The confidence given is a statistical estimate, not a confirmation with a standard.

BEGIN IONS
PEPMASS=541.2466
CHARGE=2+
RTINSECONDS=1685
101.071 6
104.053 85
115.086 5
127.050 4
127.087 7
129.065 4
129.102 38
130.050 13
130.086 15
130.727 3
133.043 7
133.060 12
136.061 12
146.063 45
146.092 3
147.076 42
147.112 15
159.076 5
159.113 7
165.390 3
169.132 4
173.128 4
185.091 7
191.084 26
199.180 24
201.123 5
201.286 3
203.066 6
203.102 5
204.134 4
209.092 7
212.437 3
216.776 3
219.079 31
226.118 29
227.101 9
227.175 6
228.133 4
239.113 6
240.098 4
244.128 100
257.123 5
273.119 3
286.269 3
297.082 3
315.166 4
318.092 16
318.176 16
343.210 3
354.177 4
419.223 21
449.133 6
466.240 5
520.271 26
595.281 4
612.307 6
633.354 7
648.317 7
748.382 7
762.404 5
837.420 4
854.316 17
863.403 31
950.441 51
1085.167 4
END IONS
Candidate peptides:
* MSDDITTGNK (confidence 0.99)
Formula: C42H72N12O19S; Monoisotopic mass: 1080.4757 Da; Mass error: +2.7 ppm; Precursor neutral mass: 1080.479 Da; Specificity: one end was not made by the enzyme
Assigned peaks:
104.053: immonium M
129.102: y1-H2O
130.086: y1-NH3
147.112: y1
159.076: int. TG
185.091: int. TT-H2O
191.084: a2
203.066: int. SD
203.102: int. TT
219.079: b2
244.128: y2-NH3
273.119: int. TGN
318.092: int. SDD
318.176: y3
419.223: y4
449.133: b4
520.271: y5
633.354: y6
748.382: y7
863.403: y8
950.441: y9

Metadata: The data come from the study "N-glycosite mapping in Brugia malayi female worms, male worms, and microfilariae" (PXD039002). This sample is of Brugia malayi origin. Conditions of this sample: material: whole worms; time: adult female; treatment: PNGase F deglycosylation in 18O water; extract: total tryptic peptides (no enrichment). The proteins had been digested by trypsin. Spectra were acquired by HCD fragmentation; the instrument was Q Exactive.